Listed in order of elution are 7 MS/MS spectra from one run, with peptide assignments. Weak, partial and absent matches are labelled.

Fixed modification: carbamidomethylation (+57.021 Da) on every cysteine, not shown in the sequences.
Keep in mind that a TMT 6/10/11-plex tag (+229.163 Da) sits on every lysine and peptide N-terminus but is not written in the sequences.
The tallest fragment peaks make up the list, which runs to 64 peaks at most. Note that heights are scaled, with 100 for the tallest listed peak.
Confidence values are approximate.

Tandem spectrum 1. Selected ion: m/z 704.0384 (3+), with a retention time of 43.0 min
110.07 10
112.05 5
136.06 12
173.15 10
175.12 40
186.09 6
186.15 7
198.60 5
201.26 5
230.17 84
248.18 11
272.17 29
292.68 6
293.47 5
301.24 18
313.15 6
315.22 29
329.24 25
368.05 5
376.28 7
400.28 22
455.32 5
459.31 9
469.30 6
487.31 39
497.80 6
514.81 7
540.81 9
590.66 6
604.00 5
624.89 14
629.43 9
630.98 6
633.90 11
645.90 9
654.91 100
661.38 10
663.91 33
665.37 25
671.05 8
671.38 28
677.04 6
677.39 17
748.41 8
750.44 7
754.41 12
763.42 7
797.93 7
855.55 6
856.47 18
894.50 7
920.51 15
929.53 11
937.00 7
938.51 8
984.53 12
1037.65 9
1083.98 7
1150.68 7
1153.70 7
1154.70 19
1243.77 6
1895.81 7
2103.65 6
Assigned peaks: [(175.12, "y1 +R"), (629.43, "y3 +PK"), (315.22, "y3 2+"), (329.24, "b1 +V"), (400.28, "b2 +A"), (487.31, "b3 +S"), (671.38, "b5 +PS"), (856.47, "b7 +QG"), (984.53, "b8 +Q"), (929.53, "y7-H3PO4"), (514.81, "y8-H3PO4 2+"), (763.42, "y13-H3PO4 2+"), (469.30, "b3-H2O"), (301.24, "a1"), (459.31, "a3"), (313.15, "int PSQ"), (230.17, "intact tag")]
Candidate: VASPSQGQVGSSS[Phospho]PKR
P(correct): 0.70
Runners-up: VASPSQGQVGS[Phospho]SSPKR, probability 0.15; VASPSQGQVGSS[Phospho]SPKR, probability 0.10

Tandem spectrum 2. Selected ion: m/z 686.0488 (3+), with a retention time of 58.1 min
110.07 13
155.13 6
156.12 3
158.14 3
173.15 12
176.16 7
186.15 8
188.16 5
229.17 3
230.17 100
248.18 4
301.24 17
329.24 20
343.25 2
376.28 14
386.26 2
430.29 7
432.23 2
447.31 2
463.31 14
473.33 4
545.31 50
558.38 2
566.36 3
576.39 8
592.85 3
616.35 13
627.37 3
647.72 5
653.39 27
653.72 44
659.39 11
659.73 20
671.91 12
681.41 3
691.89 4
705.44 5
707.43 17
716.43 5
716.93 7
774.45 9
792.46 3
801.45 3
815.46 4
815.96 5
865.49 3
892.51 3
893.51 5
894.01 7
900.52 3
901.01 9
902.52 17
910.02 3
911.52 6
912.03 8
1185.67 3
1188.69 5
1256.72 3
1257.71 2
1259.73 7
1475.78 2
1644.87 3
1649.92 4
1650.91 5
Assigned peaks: [(376.28, "y1 +K"), (463.31, "y2 +S"), (576.39, "y3 +I"), (705.44, "y4 +E"), (329.24, "b1 +V"), (430.29, "b2 +T"), (545.31, "b3 +D"), (616.35, "b4 +A"), (592.85, "b7 2+ +PNK"), (558.38, "y3-H2O"), (774.45, "y5-H3PO4"), (566.36, "y6-H3PO4 2+"), (671.91, "y8-H3PO4 2+"), (707.43, "y9-H3PO4 2+"), (815.46, "y11-H3PO4 2+"), (627.37, "b8-H3PO4 2+"), (691.89, "b9-H3PO4 2+"), (301.24, "a1"), (653.39, "prec-H3PO4 3+"), (230.17, "intact tag"), (653.72, "prec-H3PO4 3+ isotope"), (815.96, "y11-H3PO4 2+ isotope")]
Candidate: VTDAPNKS[Phospho]EISK
P(correct): 0.99
Error: +1.2 ppm

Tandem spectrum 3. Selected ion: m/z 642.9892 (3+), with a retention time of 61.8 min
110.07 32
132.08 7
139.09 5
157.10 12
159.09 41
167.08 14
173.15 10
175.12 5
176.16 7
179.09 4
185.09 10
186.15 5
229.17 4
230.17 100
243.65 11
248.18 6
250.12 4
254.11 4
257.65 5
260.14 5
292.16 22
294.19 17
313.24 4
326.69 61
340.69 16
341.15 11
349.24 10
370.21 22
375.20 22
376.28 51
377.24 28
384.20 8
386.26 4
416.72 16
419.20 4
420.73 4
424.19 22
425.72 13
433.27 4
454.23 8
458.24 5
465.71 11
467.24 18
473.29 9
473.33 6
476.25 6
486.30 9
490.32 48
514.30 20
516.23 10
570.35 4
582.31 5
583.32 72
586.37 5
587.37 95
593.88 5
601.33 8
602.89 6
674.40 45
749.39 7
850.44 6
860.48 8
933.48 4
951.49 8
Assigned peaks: [(376.28, "y1 +K"), (490.32, "y2 +N"), (587.37, "y3 +P"), (294.19, "y3 2+"), (674.40, "y4 +S"), (860.48, "y5 +W"), (377.24, "b1 +F"), (514.30, "b2 +H"), (257.65, "b2 2+"), (341.15, "b3 2+ +S[Phospho]"), (473.29, "y2-NH3"), (570.35, "y3-NH3"), (583.32, "b3-H3PO4"), (292.16, "b3-H3PO4 2+"), (340.69, "b4-H3PO4 2+"), (384.20, "b5-H3PO4 2+"), (424.19, "b5-H2O 2+"), (349.24, "a1"), (486.30, "a2"), (157.10, "int PS-CO"), (167.08, "int PS-H2O"), (185.09, "int PS"), (110.07, "immonium H"), (159.09, "immonium W"), (230.17, "intact tag")]
Candidate: FHS[Phospho]PSTTWSPNK
P(correct): 0.99
Error: +0.8 ppm

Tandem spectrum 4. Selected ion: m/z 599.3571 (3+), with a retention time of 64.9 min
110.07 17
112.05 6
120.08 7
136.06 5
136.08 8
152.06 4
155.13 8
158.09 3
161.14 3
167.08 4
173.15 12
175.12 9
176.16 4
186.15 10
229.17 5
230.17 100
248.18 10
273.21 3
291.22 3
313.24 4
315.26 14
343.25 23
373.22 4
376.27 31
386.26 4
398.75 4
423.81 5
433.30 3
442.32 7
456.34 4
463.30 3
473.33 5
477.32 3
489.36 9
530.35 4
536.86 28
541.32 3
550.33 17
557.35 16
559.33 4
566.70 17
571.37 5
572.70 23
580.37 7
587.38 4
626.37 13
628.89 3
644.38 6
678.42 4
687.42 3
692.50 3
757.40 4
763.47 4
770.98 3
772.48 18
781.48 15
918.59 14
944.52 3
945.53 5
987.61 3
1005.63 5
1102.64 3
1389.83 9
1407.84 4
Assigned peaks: [(376.27, "y1 +K"), (489.36, "y2 +L"), (423.81, "y3 2+ +K"), (536.86, "y5 2+ +PE"), (343.25, "b1 +I"), (442.32, "b2 +V"), (557.35, "b3 +D"), (571.37, "y6-H3PO4 2+"), (628.89, "y7-H3PO4 2+"), (678.42, "y8-H3PO4 2+"), (626.37, "b4-H3PO4"), (315.26, "a1"), (566.70, "prec-H3PO4 3+"), (230.17, "intact tag")]
Candidate: IVDS[Phospho]PEKLK
P(correct): 0.99
Error: +1.7 ppm

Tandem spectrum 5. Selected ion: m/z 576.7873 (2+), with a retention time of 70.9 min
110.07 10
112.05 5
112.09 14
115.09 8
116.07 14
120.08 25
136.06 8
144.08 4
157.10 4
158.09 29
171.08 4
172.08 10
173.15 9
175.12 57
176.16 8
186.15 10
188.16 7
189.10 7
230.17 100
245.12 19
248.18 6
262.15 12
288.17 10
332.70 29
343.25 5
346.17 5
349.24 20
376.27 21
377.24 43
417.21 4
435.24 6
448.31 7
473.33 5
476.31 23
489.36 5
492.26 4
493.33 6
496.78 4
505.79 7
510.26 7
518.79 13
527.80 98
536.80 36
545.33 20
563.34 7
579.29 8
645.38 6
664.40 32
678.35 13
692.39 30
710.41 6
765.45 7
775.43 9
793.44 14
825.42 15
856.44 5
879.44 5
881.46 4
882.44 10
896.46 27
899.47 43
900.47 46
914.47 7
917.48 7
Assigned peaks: [(175.12, "y1 +R"), (262.15, "y2 +S"), (510.26, "y4 +FT"), (377.24, "b1 +F"), (476.31, "b2 +V"), (158.09, "y1-NH3"), (245.12, "y2-NH3"), (346.17, "y3-NH3"), (492.26, "y4-H2O"), (579.29, "y5-H3PO4"), (678.35, "y6-H3PO4"), (545.33, "b3-H3PO4"), (692.39, "b4-H3PO4"), (793.44, "b5-H3PO4"), (349.24, "a1"), (448.31, "a2"), (527.80, "prec-H3PO4 2+"), (112.09, "immonium R-NH3"), (120.08, "immonium F"), (230.17, "intact tag")]
Candidate: FVS[Phospho]FTSR
P(correct): 0.80
Runners-up: FVSFT[Phospho]SR, probability 0.20

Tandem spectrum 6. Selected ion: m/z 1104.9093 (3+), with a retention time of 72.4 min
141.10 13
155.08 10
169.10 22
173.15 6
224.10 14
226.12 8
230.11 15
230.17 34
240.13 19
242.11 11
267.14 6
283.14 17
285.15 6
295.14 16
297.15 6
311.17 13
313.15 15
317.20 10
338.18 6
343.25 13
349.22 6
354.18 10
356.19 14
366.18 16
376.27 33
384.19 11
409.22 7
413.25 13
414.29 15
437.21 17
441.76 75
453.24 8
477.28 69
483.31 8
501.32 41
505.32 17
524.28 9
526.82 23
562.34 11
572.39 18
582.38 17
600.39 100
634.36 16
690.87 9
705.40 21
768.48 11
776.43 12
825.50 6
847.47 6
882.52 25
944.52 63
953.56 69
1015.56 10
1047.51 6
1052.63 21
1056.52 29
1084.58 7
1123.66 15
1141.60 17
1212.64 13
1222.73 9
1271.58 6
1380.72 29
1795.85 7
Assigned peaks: [(376.27, "y1 +K"), (505.32, "y2 +E"), (634.36, "y3 +E"), (705.40, "y4 +A"), (776.43, "y5 +A"), (847.47, "y6 +A"), (944.52, "y7 +P"), (1015.56, "y8 +A"), (343.25, "b1 +L"), (414.29, "b2 +A"), (501.32, "b3 +S"), (600.39, "b4 +V"), (768.48, "b6 +PA"), (825.50, "b7 +G"), (882.52, "b8 +G"), (953.56, "b9 +A"), (1052.63, "b10 +V"), (1123.66, "b11 +A"), (1222.73, "b12 +V"), (1084.58, "y9-H3PO4"), (1141.60, "y10-H3PO4"), (1212.64, "y11-H3PO4"), (1380.72, "y13-H3PO4"), (690.87, "y13-H3PO4 2+"), (483.31, "b3-H2O"), (582.38, "b4-H2O"), (572.39, "a4"), (141.10, "int PA-CO"), (155.08, "int PG"), (169.10, "int PA"), (224.10, "int PGS-H2O"), (226.12, "int PAG"), (230.11, "int SAA"), (240.13, "int AAP"), (242.11, "int PGS"), (283.14, "int PAGG"), (285.15, "int GGAV"), (297.15, "int AAPG"), (311.17, "int AAPA"), (313.15, "int APGS"), (354.18, "int PAGGA"), (384.19, "int PGSAA"), (453.24, "int PAGGAV"), (230.17, "intact tag")]
Candidate: LASVPAGGAVAVSAAPGSAAPAAGS[Phospho]APAAAEEK
P(correct): 0.99
Error: -3.2 ppm

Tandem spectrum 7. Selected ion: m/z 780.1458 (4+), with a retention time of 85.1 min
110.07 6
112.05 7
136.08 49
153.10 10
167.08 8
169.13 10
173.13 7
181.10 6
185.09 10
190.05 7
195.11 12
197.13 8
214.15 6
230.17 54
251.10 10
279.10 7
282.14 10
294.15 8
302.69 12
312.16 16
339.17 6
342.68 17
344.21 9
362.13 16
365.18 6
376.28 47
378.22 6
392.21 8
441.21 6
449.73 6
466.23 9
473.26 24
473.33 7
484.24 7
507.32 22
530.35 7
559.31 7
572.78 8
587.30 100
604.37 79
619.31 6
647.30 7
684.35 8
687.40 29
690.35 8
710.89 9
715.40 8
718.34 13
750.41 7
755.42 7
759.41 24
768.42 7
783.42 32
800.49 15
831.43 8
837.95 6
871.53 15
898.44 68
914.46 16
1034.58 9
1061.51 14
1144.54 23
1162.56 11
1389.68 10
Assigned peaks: [(376.28, "y1 +K"), (507.32, "y2 +M"), (604.37, "y3 +P"), (302.69, "y3 2+"), (344.21, "b1 +N"), (473.26, "b2 +E"), (587.30, "b3 +N"), (684.35, "b4 +P"), (783.42, "b5 +V"), (898.44, "b6 +D"), (1061.51, "b7 +Y"), (1162.56, "b8 +T"), (1389.68, "b10 +VQ"), (687.40, "y4-H3PO4"), (800.49, "y5-H3PO4"), (871.53, "y6-H3PO4"), (1034.58, "y7-H3PO4"), (710.89, "y11-H3PO4 2+"), (759.41, "y12-H3PO4 2+"), (1144.54, "b8-H2O"), (559.31, "a3"), (755.42, "a5"), (167.08, "int PS-H2O"), (169.13, "int PV-CO"), (185.09, "int PS"), (195.11, "int PP"), (197.13, "int PV"), (251.10, "int DY-CO"), (279.10, "int DY"), (282.14, "int PPS"), (312.16, "int PVD"), (484.24, "int PPSTT"), (647.30, "int PPSTTY"), (136.08, "immonium Y"), (230.17, "intact tag")]
Candidate: NENPVDYTVQIPPSTTYAIT[Phospho]PMK
P(correct): 0.99
Error: -0.2 ppm

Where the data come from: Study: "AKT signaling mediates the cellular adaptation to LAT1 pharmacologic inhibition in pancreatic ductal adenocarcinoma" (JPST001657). In terms of species, the sample is from Homo sapiens. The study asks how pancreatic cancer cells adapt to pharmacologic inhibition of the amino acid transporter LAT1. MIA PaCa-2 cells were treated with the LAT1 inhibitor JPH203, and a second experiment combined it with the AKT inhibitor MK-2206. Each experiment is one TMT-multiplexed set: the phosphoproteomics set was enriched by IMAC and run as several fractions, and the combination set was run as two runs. Peptides were produced with trypsin as the protease. Spectra were acquired on Q Exactive.